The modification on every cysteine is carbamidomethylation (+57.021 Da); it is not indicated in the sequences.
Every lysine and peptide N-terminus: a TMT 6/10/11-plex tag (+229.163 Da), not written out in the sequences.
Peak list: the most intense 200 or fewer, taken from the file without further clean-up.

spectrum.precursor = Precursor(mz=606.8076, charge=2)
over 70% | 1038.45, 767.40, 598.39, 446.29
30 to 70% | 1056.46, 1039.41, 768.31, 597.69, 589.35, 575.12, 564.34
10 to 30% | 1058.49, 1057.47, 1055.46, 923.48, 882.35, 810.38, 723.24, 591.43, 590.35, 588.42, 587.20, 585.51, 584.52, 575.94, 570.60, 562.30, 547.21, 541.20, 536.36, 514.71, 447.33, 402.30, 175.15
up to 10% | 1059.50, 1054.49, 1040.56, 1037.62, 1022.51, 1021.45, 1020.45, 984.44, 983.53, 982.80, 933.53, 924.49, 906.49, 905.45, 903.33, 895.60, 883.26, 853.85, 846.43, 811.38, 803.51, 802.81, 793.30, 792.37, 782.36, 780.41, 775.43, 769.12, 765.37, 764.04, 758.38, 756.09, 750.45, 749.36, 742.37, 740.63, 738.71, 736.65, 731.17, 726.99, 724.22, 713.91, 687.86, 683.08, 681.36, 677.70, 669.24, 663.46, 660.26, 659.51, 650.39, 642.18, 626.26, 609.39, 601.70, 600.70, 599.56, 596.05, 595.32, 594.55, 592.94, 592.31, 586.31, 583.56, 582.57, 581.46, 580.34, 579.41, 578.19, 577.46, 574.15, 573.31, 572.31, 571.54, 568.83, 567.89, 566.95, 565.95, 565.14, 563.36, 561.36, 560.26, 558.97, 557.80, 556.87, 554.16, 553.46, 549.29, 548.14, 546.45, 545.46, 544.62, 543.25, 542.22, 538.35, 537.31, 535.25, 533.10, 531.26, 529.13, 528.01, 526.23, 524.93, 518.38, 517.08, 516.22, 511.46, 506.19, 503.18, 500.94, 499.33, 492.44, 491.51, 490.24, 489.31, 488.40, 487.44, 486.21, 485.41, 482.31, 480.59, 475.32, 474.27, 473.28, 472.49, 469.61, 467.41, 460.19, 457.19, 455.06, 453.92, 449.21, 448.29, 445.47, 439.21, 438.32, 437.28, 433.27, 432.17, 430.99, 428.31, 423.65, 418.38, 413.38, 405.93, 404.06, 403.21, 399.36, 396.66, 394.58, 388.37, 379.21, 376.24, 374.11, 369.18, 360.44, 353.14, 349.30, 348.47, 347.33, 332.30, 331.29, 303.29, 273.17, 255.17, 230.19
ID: TDYNSLDR - 0.99
Mods: only the fixed ones
Chemical formula: C48[13C]4H82N13[15N]O19
Calculated mass: 1211.5985 Da
Matched intensity: 32%
Bond coverage: 7 of 7
Species: Homo sapiens
Peak identities: [(175.15, "y1"), (331.29, "b1"), (446.29, "b2"), (447.33, "b2+i"), (490.24, "y4"), (597.69, "precursor-H2O^2"), (609.39, "b3"), (723.24, "b4"), (724.22, "b4+i"), (767.40, "y6"), (768.31, "y6+i"), (792.37, "b5-H2O"), (810.38, "b5"), (811.38, "b5+i"), (882.35, "y7"), (883.26, "y7+i"), (905.45, "b6-H2O"), (923.48, "b6"), (924.49, "b6+i"), (1020.45, "b7-H2O"), (1021.45, "b7-NH3"), (1022.51, "b7-NH3+i"), (1038.45, "b7"), (1039.41, "b7+i")]

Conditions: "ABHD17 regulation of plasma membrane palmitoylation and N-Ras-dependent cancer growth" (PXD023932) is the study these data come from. Material from Homo sapiens was analysed. The sample was digested using trypsin. Acquired with CID fragmentation. Low-resolution MS/MS; allow 0.5 m/z on fragment masses.